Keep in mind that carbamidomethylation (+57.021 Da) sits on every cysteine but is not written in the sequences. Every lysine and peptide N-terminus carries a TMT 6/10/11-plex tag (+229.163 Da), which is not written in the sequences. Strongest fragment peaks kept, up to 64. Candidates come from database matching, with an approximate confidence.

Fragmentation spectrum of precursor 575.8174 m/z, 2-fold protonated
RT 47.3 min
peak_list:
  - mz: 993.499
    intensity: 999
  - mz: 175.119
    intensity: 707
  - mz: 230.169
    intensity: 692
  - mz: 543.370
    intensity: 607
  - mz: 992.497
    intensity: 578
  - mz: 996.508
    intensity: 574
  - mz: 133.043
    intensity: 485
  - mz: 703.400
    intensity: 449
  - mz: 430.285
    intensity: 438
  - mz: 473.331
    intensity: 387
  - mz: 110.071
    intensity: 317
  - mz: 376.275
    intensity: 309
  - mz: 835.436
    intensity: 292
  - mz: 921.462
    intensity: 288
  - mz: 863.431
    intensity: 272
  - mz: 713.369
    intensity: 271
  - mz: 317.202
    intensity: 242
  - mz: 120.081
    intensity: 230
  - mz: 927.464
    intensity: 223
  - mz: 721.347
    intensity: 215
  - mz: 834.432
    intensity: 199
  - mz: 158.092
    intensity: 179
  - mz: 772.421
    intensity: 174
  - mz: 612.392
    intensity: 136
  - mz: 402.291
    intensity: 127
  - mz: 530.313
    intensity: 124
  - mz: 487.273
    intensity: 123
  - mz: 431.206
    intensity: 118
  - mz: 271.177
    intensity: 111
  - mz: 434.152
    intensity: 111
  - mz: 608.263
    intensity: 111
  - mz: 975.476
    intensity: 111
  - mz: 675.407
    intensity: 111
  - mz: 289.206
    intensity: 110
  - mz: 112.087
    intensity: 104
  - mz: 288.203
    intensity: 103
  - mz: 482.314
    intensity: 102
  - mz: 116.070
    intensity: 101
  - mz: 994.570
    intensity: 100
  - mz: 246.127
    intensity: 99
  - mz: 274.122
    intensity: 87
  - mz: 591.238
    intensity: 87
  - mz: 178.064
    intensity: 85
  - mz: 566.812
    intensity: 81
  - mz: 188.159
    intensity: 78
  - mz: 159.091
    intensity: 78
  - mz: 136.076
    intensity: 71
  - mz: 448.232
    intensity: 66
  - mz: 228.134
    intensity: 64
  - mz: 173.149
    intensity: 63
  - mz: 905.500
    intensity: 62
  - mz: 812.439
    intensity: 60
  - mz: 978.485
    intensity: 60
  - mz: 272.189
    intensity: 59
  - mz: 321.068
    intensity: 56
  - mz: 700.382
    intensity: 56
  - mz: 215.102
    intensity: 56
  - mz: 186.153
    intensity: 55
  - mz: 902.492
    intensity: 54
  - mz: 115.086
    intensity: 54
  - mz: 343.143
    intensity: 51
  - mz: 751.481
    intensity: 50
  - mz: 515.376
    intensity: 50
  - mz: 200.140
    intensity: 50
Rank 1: SILCCLR, confident
Modifications: only the fixed ones; Theoretical neutral mass: 1149.6201 Da; Share of listed intensity explained: 48%; Observed mass: 1149.620 Da; Order taken from the database: none
Annotation:
112.09 → imm. R-NH3
133.04 → imm. C(cam)
158.09 → y1-NH3
175.12 → y1
230.17 → intact tag
271.18 → y2-NH3
288.20 → y2
289.21 → a1
317.20 → b1
402.29 → a2
430.29 → b2
431.21 → y3-NH3
434.15 → internal LCC
448.23 → y3
515.38 → a3
543.37 → b3
566.81 → precursor-H2O^2
591.24 → y4-NH3
608.26 → y4
675.41 → a4
703.40 → b4
721.35 → y5
834.43 → y6
835.44 → a5
863.43 → b5

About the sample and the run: The sample was taken from Mus musculus. Experimental condition: strain: C57BL/6N; sex: male and female mixed in TMT set. Cleavage enzyme: trypsin. These are HCD spectra acquired on Orbitrap Exploris 240.